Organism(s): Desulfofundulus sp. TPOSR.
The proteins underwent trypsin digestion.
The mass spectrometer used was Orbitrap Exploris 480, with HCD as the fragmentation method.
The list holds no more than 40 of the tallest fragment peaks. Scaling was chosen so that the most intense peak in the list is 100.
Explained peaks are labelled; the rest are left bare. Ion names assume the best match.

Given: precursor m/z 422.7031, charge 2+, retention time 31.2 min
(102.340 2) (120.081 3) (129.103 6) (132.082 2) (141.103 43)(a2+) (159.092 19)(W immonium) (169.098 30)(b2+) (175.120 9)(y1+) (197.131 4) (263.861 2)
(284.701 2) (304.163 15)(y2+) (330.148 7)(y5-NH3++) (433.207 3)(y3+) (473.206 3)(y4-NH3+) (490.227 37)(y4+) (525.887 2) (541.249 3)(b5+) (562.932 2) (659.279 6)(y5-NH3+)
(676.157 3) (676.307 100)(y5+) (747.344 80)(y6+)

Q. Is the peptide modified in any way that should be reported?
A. The answer is no.

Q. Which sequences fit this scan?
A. PAWGEER (prob. 99%)

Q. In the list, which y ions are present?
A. y1, y2, y3, y4, y5 and y6.

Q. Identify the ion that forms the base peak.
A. Identity of m/z 676.307: y5+ - the last 5 residues (WGEER), charge 1+.